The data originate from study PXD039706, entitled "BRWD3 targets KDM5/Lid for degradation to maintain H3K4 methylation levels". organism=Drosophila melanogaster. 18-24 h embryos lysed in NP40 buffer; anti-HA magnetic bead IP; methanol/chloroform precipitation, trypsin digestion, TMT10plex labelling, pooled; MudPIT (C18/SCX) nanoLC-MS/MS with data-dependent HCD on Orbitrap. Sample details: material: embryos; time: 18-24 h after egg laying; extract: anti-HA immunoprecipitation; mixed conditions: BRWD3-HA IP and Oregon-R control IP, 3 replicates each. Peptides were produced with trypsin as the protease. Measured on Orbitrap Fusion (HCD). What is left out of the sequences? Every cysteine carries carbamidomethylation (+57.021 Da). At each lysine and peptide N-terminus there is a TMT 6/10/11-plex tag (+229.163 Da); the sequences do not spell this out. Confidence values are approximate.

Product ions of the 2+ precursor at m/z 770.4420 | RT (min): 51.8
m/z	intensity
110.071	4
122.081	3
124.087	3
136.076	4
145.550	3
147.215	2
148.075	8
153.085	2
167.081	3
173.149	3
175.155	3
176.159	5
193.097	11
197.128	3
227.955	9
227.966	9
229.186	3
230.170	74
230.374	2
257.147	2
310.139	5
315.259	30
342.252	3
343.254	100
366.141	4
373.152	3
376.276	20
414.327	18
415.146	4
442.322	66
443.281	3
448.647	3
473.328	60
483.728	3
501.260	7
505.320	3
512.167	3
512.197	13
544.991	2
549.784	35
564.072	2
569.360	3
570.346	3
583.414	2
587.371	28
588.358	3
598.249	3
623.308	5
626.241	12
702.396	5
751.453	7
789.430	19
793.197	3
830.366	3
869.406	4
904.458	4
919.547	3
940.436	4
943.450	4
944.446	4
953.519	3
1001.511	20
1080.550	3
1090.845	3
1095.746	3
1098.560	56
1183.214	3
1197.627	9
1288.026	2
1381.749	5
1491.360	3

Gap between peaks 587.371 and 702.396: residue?
It works out to 115.025, which fits aspartate (D) (residue mass 115.027).

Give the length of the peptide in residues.
Its length is 10 residues.

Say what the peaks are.
y1 +K 376.276
y2 +P 473.328
y3 +N 587.371
y4 +D 702.396
y5 +S 789.430
y6 +D 904.458
y7 +P 1001.511
y7++ 501.260
y8 +P 1098.560
y8++ 549.784
y9 +V 1197.627
b1 +L 343.254
b2 +V 442.322
b5 +PPD 751.453
b7 +SD 953.519
y3-H2O 569.360
y3-NH3 570.346
y8-H2O 1080.550
a1 315.259
a2 414.327
int VP 197.128
int PPD 310.139
int PDSD 415.146
int PPDSD 512.197
int PPDSDN 626.241
whole tag 230.170

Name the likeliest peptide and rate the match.
LVPPDSDNPK (confident, 99%)

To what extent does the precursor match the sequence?
Computed m/z 770.4428, giving -1.0 ppm error.

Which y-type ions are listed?
y1, y2, y3, y4, y5, y6, y7, y8 and y9.

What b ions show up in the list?
b1, b2, b5 and b7.

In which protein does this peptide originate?
CG3509 protein (CG3509, A0APA7), residues 83 to 92; number of other genes with the same peptide: 1.